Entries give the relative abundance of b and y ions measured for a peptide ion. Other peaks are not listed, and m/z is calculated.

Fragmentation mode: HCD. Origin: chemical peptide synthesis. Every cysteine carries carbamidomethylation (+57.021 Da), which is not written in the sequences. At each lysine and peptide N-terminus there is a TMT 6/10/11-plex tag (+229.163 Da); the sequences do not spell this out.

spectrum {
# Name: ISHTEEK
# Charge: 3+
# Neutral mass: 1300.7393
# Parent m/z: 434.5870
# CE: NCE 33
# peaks
505.318:100.0 = y2
376.276:73.0 = y1
430.286:62.0 = b2
634.361:61.0 = y3
284.176:56.0 = b3^2
334.700:40.0 = b4^2
567.345:34.0 = b3
735.409:26.0 = y4
399.221:20.0 = b5^2
343.254:17.0 = b1
463.743:11.0 = b6^2
}

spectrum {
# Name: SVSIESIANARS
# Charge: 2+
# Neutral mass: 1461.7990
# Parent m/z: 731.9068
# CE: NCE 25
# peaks
679.385:100.0 = b11^2
416.271:67.0 = b2
718.384:53.0 = y7
745.429:52.0 = b5
317.202:38.0 = b1
1047.543:26.0 = y10
503.303:19.0 = b3
616.387:17.0 = b4
847.427:14.0 = y8
1146.611:14.0 = y11
832.461:13.0 = b6
518.268:12.0 = y5
1016.583:12.0 = b8
960.511:11.0 = y9
945.545:10.0 = b7
631.352:9.0 = y6
}

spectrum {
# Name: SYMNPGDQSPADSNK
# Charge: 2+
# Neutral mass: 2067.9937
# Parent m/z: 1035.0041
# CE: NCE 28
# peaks
725.349:100.0 = b4
577.351:97.0 = y3
994.450:77.0 = b7
1344.659:60.0 = y11
1075.558:58.0 = y8
860.468:50.0 = y6
1492.658:38.0 = b12
611.306:34.0 = b3
1209.541:25.0 = b9
947.500:24.0 = y7
480.266:20.0 = b2
1122.509:20.0 = b8
1458.702:19.0 = y12
376.276:13.0 = y1
317.202:12.0 = b1
672.833:11.0 = y11^2
490.319:9.0 = y2
1247.607:9.0 = y10
1589.743:7.0 = y13
692.378:6.0 = y4
879.423:6.0 = b6
}

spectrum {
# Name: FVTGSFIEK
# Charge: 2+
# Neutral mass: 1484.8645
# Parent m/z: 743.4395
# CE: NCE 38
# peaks
377.239:100.0 = b1
376.276:64.0 = y1
476.307:55.0 = b2
505.318:40.0 = y2
1010.572:35.0 = y7
721.408:32.0 = b5
868.477:27.0 = b6
909.524:26.0 = y6
577.355:23.0 = b3
618.402:23.0 = y3
1110.603:21.0 = b8
1109.640:20.0 = y8
981.561:17.0 = b7
634.376:15.0 = b4
765.471:15.0 = y4
852.503:12.0 = y5
}

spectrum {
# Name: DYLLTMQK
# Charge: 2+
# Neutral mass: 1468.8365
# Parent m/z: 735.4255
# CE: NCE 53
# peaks
345.197:100.0 = b1
508.260:38.0 = b2
621.345:17.0 = b3
376.276:9.0 = y1
734.429:4.0 = b4
504.334:3.0 = y2
635.375:2.0 = y3
}

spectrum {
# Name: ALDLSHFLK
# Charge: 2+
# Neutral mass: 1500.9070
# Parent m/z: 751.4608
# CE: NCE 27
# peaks
529.318:100.0 = b3
376.276:55.0 = y1
973.603:47.0 = y6
729.434:34.0 = b5
773.487:29.0 = y4
636.428:28.0 = y3
489.360:27.0 = y2
860.519:25.0 = y5
414.291:24.0 = b2
642.402:23.0 = b4
301.207:20.0 = b1
866.493:18.0 = b6
1126.646:15.0 = b8
1013.562:13.0 = b7
1088.630:9.0 = y7
601.361:7.0 = y8^2
1201.714:7.0 = y8
}

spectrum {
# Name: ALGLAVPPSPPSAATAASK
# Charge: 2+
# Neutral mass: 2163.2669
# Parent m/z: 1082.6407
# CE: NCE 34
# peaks
754.502:100.0 = b6
655.434:79.0 = b5
1410.779:79.0 = y13
705.893:45.0 = y13^2
584.397:22.0 = b4
1129.641:21.0 = y10
471.313:9.0 = b3
1216.673:9.0 = y11
1313.726:9.0 = y12
414.291:8.0 = b2
301.207:6.0 = b1
463.308:5.0 = y2
565.324:5.0 = y10^2
534.345:4.0 = y3
777.467:4.0 = y6
1032.589:4.0 = y9
376.276:3.0 = y1
605.382:3.0 = y4
1509.847:3.0 = y14
848.504:2.0 = y7
657.367:1.0 = y12^2
851.555:1.0 = b7
935.536:1.0 = y8
1580.885:1.0 = y15
}